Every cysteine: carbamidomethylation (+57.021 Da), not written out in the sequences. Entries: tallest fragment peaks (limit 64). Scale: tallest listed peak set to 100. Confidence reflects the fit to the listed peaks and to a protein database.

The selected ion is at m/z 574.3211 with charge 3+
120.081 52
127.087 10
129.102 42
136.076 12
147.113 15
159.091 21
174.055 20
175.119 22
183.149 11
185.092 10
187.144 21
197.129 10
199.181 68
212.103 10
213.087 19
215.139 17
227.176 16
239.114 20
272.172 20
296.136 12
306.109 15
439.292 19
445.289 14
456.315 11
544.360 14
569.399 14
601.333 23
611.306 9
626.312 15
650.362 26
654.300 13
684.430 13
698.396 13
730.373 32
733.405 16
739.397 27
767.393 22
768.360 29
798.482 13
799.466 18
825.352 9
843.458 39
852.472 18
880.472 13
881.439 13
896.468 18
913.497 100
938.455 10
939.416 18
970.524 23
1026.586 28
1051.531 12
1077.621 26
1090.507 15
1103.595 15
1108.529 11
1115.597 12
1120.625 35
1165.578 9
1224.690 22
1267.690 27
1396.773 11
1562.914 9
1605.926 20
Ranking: {"DPLKFPDLNHVVK(carb)R": "very likely, 90%"}
Mods: carbamylation on K13
Theoretical neutral mass: 1719.9420 Da
Intensity explained: 20%
Bond coverage: 8 of 13
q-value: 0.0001
Order taken from the database: L3-K4, D7-H10, V12-K13
Assignments:
120.081 52 imm(F)
127.087 10 ?
129.102 42 ?
136.076 12 ?
147.113 15 ?
159.091 21 ?
174.055 20 ?
175.119 22 y1
183.149 11 ?
185.092 10 a2
187.144 21 ?
197.129 10 ?
199.181 68 ?
212.103 10 ?
213.087 19 b2
215.139 17 ?
227.176 16 ?
239.114 20 ?
272.172 20 ?
296.136 12 ?
306.109 15 ?
439.292 19 ?
445.289 14 y3
456.315 11 ?
544.360 14 y4
569.399 14 ?
601.333 23 b5
611.306 9 ?
626.312 15 ?
650.362 26 ?
654.300 13 ?
684.430 13 ?
698.396 13 b6
730.373 32 ?
733.405 16 ?
739.397 27 ?
767.393 22 ?
768.360 29 ?
798.482 13 ?
799.466 18 ?
825.352 9 ?
843.458 39 ?
852.472 18 ?
880.472 13 ?
881.439 13 ?
896.468 18 ?
913.497 100 ?
938.455 10 ?
939.416 18 ?
970.524 23 ?
1026.586 28 ?
1051.531 12 ?
1077.621 26 ?
1090.507 15 ?
1103.595 15 y9-NH3
1108.529 11 ?
1115.597 12 ?
1120.625 35 y9
1165.578 9 ?
1224.690 22 ?
1267.690 27 y10
1396.773 11 ?
1562.914 9 ?
1605.926 20 y13

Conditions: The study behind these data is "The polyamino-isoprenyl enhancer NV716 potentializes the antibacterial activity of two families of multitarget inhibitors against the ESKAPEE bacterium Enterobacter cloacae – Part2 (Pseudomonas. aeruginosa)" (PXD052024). The sample originates from Pseudomonas aeruginosa BWHPSA046. Sample details: strain: PAO1; material: total cell lysate; extract: streptavidin enrichment of desthiobiotin-clicked proteins. Digest: trypsin. The peptides were measured on Q Exactive Plus. Fragments with a clear isotope pattern were recalculated as singly charged ions.